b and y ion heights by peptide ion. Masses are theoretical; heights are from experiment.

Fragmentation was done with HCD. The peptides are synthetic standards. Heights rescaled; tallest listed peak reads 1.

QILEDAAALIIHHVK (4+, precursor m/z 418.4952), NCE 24
[147.113, 0.04] (y1)
[242.150, 0.07] (b2)
[317.195, 0.13] (y5++)
[355.234, 0.06] (b3)
[373.737, 0.28] (y6++)
[383.240, 0.07] (y3)
[430.279, 0.48] (y7++)
[465.798, 1.00] (y8++)
[484.277, 0.06] (b4)
[501.316, 0.67] (y9++)
[520.299, 0.23] (y4)
[594.348, 0.07] (y11++)
[599.304, 0.36] (b5)
[633.383, 0.34] (y5)
[658.870, 0.07] (y12++)
[670.341, 0.16] (b6)
[746.467, 0.31] (y6)

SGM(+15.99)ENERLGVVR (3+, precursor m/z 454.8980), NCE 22
[145.061, 0.16] (b2)
[175.119, 0.02] (y1)
[215.642, 0.01] (y4++)
[272.184, 0.01] (y5++)
[274.187, 0.02] (y2)
[292.096, 0.08] (b3)
[350.235, 0.07] (y6++)
[373.256, 0.02] (y3)
[410.666, 0.04] (b7++)
[414.756, 0.09] (y7++)
[421.139, 0.03] (b4)
[430.277, 0.14] (y4)
[467.208, 0.03] (b8++)
[471.778, 0.32] (y8++)
[495.719, 0.01] (b9++)
[535.182, 0.01] (b5)
[536.299, 1.00] (y9++)
[543.361, 0.04] (y5)
[545.253, 0.01] (b10++)
[609.817, 0.77] (y10++)
[638.327, 0.46] (y11++)
[664.224, 0.01] (b6)
[820.325, 0.01] (b7)

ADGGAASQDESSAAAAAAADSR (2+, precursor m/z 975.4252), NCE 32
[175.119, 0.08] (y1)
[187.071, 0.03] (b2)
[244.093, 0.04] (b3)
[262.151, 1.00] (y2)
[301.114, 0.27] (b4)
[372.151, 0.34] (b5)
[377.178, 0.17] (y3)
[443.188, 0.17] (b6)
[448.215, 0.25] (y4)
[519.252, 0.41] (y5)
[530.221, 0.09] (b7)
[590.289, 0.48] (y6)
[658.279, 0.05] (b8)
[661.326, 0.50] (y7)
[732.363, 0.55] (y8)
[773.306, 0.05] (b9)
[803.401, 0.54] (y9)
[874.438, 0.34] (y10)
[882.393, 0.01] (y20++)
[902.349, 0.04] (b10)
[961.470, 0.45] (y11)
[989.381, 0.03] (b11)
[1048.502, 0.62] (y12)
[1076.413, 0.02] (b12)
[1147.450, 0.02] (b13)
[1177.544, 0.42] (y13)
[1218.487, 0.02] (b14)
[1289.524, 0.01] (b15)
[1292.571, 0.66] (y14)
[1360.561, 0.01] (b16)
[1420.630, 0.28] (y15)
[1507.662, 0.61] (y16)
[1578.699, 0.20] (y17)
[1649.736, 0.01] (y18)

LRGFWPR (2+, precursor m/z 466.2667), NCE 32
[175.119, 0.67] (y1)
[270.192, 0.14] (b2)
[272.172, 0.24] (y2)
[327.214, 0.03] (b3)
[330.684, 0.05] (b5++)
[379.211, 0.02] (b6++)
[409.725, 0.15] (y6++)
[458.251, 0.29] (y3)
[474.282, 0.14] (b4)
[605.319, 0.08] (y4)
[660.362, 0.63] (b5)
[662.341, 1.00] (y5)
[757.414, 0.18] (b6)

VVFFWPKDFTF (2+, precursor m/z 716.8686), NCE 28
[166.086, 0.61] (y1)
[199.144, 0.56] (b2)
[346.213, 0.42] (b3)
[470.732, 0.03] (y7++)
[493.281, 0.13] (b4)
[510.271, 0.02] (b8++)
[657.324, 0.10] (y5)
[679.360, 0.11] (b5)
[754.377, 1.00] (y6)
[940.456, 0.49] (y7)
[1019.535, 0.04] (b8)
[1087.525, 0.15] (y8)
[1166.603, 0.07] (b9)
[1234.593, 0.22] (y9)
[1267.651, 0.06] (b10)

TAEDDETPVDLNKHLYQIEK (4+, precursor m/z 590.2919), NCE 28
[147.113, 0.12] (y1)
[173.092, 0.30] (b2)
[276.155, 0.02] (y2)
[302.135, 0.02] (b3)
[389.239, 0.02] (y3)
[417.162, 0.02] (b4)
[517.298, 0.02] (y4)
[532.189, 0.06] (b5)
[532.963, 0.49] (y13+++)
[566.646, 0.07] (y14+++)
[586.825, 0.02] (y9++)
[661.231, 0.09] (b6)
[680.361, 0.12] (y5)
[686.344, 0.11] (y17+++)
[700.880, 0.25] (y11++)
[750.414, 0.14] (y12++)
[753.038, 0.02] (y19+++)
[793.445, 0.05] (y6)
[798.941, 1.00] (y13++)
[849.465, 0.17] (y14++)
[913.986, 0.04] (y15++)
[930.504, 0.06] (y7)
[971.499, 0.03] (y16++)
[1029.013, 0.04] (y17++)

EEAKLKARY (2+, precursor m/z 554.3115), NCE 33
[182.081, 0.01] (y1)
[259.092, 0.20] (b2)
[325.703, 0.01] (y5++)
[330.130, 0.05] (b3)
[338.182, 0.04] (y2)
[389.750, 0.17] (y6++)
[409.219, 0.27] (y3)
[425.269, 0.50] (y7++)
[458.225, 0.02] (b4)
[463.775, 0.42] (b8++)
[489.790, 0.16] (y8++)
[537.314, 0.72] (y4)
[571.309, 0.07] (b5)
[650.398, 1.00] (y5)
[778.493, 0.28] (y6)
[849.531, 0.31] (y7)
[978.573, 0.02] (y8)

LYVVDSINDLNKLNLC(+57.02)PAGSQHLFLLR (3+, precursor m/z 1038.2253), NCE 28
[175.119, 0.12] (y1)
[277.155, 1.00] (b2)
[288.203, 0.07] (y2)
[376.223, 0.68] (b3)
[401.287, 0.08] (y3)
[475.292, 0.10] (b4)
[507.298, 0.02] (y8++)
[535.809, 0.10] (y9++)
[548.355, 0.14] (y4)
[571.327, 0.02] (y10++)
[590.318, 0.12] (b5)
[619.854, 0.65] (y11++)
[661.440, 0.06] (y5)
[677.350, 0.07] (b6)
[687.867, 0.03] (b12++)
[699.869, 0.24] (y12++)
[744.409, 0.06] (b13++)
[756.411, 0.08] (y13++)
[790.435, 0.05] (b7)
[798.498, 0.09] (y6)
[801.430, 0.11] (b14++)
[813.433, 0.10] (y14++)
[857.972, 0.11] (b15++)
[869.975, 0.02] (y15++)
[926.557, 0.05] (y7)
[934.022, 0.10] (y16++)
[937.988, 0.04] (b16++)
[991.044, 0.14] (y17++)
[1013.589, 0.08] (y8)
[1019.504, 0.04] (b9)
[1047.586, 0.11] (y18++)
[1070.611, 0.14] (y9)
[1105.099, 0.09] (y19++)
[1132.589, 0.04] (b10)
[1141.648, 0.07] (y10)
[1162.121, 0.30] (y20++)
[1218.663, 0.13] (y21++)
[1226.618, 0.05] (b22++)
[1238.700, 0.96] (y11)
[1262.179, 0.27] (y22++)
[1283.160, 0.02] (b23++)
[1319.692, 0.51] (y23++)
[1369.226, 0.34] (y24++)
[1398.731, 0.20] (y12)
[1418.760, 0.16] (y25++)
[1469.778, 0.03] (b26++)
[1487.810, 0.04] (b13)
[1511.815, 0.06] (y13)
[1601.853, 0.05] (b14)
[1625.858, 0.08] (y14)
[1714.937, 0.04] (b15)
[1874.968, 0.02] (b16)

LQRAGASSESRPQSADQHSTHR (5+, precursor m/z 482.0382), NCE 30
[175.119, 0.35] (y1)
[383.191, 0.41] (y6++)
[413.226, 0.21] (y3)
[421.866, 0.62] (y11+++)
[440.705, 0.27] (y7++)
[500.258, 0.67] (y4)
[502.910, 0.97] (y13+++)
[519.739, 0.48] (y9++)
[545.924, 1.00] (y14+++)
[574.935, 0.98] (y15+++)
[603.946, 0.52] (y16+++)
[632.295, 0.38] (y11++)

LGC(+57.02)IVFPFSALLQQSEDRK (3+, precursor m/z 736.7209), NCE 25
[171.113, 0.03] (b2)
[303.214, 0.04] (y2)
[331.143, 0.47] (b3)
[418.241, 0.01] (y3)
[444.228, 0.14] (b4)
[543.296, 0.10] (b5)
[634.315, 0.02] (y5)
[637.839, 0.02] (y11++)
[690.364, 0.05] (b6)
[711.373, 0.02] (y12++)
[759.899, 0.58] (y13++)
[762.374, 0.02] (y6)
[833.433, 0.93] (y14++)
[882.968, 1.00] (y15++)
[890.433, 0.03] (y7)
[939.510, 0.43] (y16++)
[1003.517, 0.03] (y8)
[1019.525, 0.08] (y17++)
[1048.036, 0.17] (y18++)
[1518.791, 0.02] (y13)

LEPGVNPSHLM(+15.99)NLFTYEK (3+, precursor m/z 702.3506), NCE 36
[147.113, 0.91] (y1)
[243.134, 1.00] (b2)
[276.155, 0.67] (y2)
[439.219, 0.74] (y3)
[540.266, 0.79] (y4)
[653.316, 0.03] (b12++)
[656.324, 0.35] (y10++)
[687.335, 0.56] (y5)
[699.840, 0.13] (y11++)
[707.372, 0.05] (b7)
[748.366, 0.73] (y12++)
[783.393, 0.03] (b14++)
[800.419, 0.20] (y6)
[805.388, 0.30] (y13++)
[854.922, 0.06] (y14++)
[883.433, 0.26] (y15++)
[914.462, 0.28] (y7)
[931.959, 0.11] (y16++)
[1061.497, 0.23] (y8)
[1174.581, 0.23] (y9)
[1311.640, 0.11] (y10)
[1398.672, 0.04] (y11)
[1495.725, 0.13] (y12)

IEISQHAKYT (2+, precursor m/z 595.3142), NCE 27
[120.066, 0.10] (y1)
[243.134, 1.00] (b2)
[283.129, 0.32] (y2)
[356.218, 0.11] (b3)
[411.224, 0.14] (y3)
[417.709, 0.04] (y7++)
[443.250, 0.04] (b4)
[454.253, 0.16] (b8++)
[474.251, 0.38] (y8++)
[482.261, 0.12] (y4)
[535.785, 0.60] (b9++)
[538.772, 0.22] (y9++)
[571.309, 0.03] (b5)
[619.320, 0.16] (y5)
[708.367, 0.09] (b6)
[747.378, 0.06] (y6)
[779.405, 0.16] (b7)
[834.410, 0.47] (y7)
[907.500, 0.34] (b8)
[947.495, 0.64] (y8)
[1070.563, 0.04] (b9)
[1076.537, 0.20] (y9)

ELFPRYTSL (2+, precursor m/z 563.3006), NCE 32
[132.102, 0.14] (y1)
[219.134, 0.14] (y2)
[243.134, 0.23] (b2)
[320.177, 0.01] (y5++)
[320.182, 0.01] (y3)
[368.703, 0.04] (y6++)
[390.202, 0.01] (b3)
[442.237, 0.02] (y7++)
[483.245, 0.01] (y4)
[639.346, 0.07] (y5)
[643.356, 0.01] (b5)
[736.399, 1.00] (y6)
[806.420, 0.01] (b6)
[883.467, 0.46] (y7)
[907.467, 0.02] (b7)
[994.499, 0.03] (b8)
[996.551, 0.02] (y8)

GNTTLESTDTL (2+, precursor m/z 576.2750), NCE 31
[132.102, 1.00] (y1)
[172.072, 0.41] (b2)
[233.150, 0.97] (y2)
[273.119, 0.30] (b3)
[348.177, 0.17] (y3)
[374.167, 0.11] (b4)
[449.224, 0.06] (y4)
[487.251, 0.14] (b5)
[536.256, 0.30] (y5)
[616.294, 0.17] (b6)
[665.299, 0.12] (y6)
[778.383, 0.06] (y7)
[919.400, 0.04] (b9)